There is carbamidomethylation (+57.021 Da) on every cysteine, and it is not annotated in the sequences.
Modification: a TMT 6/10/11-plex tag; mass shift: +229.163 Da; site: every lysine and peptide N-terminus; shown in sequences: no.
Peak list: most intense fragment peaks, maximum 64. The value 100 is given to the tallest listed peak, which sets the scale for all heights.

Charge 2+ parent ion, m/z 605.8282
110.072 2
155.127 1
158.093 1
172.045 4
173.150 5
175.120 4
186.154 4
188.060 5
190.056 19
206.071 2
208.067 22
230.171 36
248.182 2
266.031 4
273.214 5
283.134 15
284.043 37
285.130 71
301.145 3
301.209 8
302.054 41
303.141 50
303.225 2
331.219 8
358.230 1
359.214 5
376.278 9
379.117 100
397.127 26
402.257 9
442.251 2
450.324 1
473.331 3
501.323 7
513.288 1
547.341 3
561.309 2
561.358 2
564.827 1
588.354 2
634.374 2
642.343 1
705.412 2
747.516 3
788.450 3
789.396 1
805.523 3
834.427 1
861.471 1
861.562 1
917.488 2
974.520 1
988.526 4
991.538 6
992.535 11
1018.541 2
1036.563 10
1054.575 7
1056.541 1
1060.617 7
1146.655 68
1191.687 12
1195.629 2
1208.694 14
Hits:
- EM(ox)ASGNK [90%]
PTMs: oxidation on M2
Error: -0.9 ppm
Intensity explained: 10%
Bond coverage: 5 of 6
From protein: Chaperone protein DnaK (dnaK, Q0K757)
Measured neutral mass: 1209.642 Da
Order not shown by the fragments: G5-N6
Annotation: 376.28 (y1+) | 547.34 (y3+) | 634.37 (y4+) | 705.41 (y5+) | 359.21 (b1+) | 788.45 (y6-CH4SO+) | 442.25 (b2-CH4SO+) | 513.29 (b3-CH4SO+) | 331.22 (a1+) | 230.17 (cleaved tag)

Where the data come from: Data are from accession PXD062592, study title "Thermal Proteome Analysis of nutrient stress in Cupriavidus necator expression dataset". Species sampled: Cupriavidus necator H16. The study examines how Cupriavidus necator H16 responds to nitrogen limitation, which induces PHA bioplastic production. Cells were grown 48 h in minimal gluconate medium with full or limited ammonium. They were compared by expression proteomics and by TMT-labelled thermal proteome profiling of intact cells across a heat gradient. Experimental condition: strain: H16; material: cells. enzyme=trypsin. Spectra from Q Exactive. Processing: isotope clusters collapsed and converted to charge 1; other peaks left as measured.